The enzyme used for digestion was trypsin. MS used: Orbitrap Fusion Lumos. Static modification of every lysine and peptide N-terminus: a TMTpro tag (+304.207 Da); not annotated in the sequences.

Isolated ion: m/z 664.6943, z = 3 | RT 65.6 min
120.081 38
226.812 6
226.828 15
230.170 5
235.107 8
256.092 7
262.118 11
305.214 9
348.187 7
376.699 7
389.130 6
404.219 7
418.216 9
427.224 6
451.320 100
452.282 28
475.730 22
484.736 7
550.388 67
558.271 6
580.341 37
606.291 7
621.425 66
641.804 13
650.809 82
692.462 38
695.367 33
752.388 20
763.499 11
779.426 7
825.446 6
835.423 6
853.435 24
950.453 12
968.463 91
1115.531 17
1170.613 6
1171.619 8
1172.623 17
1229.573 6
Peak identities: 451.320 y1 +K, 550.388 y2 +V, 621.425 y3 +A, 692.462 y4 +A, 763.499 y5 +A, 452.282 b1 +F, 580.341 b2 +Q, 695.367 b3 +D, 752.388 b4 +G, 853.435 b5 +T, 968.463 b6 +D, 1115.531 b7 +F, 1229.573 b8 +N, 835.423 b5-H2O, 950.453 b6-H2O, 825.446 a5, 262.118 internal-FN, 389.130 internal-DGTD, 120.081 imm(F), 305.214 whole tag
Assignment: FQDGTDFNAAAVK
Reliability: 0.99
Formula: C77[13C]14H140N18[15N]4O27
Monoisotopic mass: 1991.0609 Da
Matched intensity: 71%
Cleavages seen: 12 of 12
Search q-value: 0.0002
Measured neutral mass: 1991.061 Da
Order taken from the database: none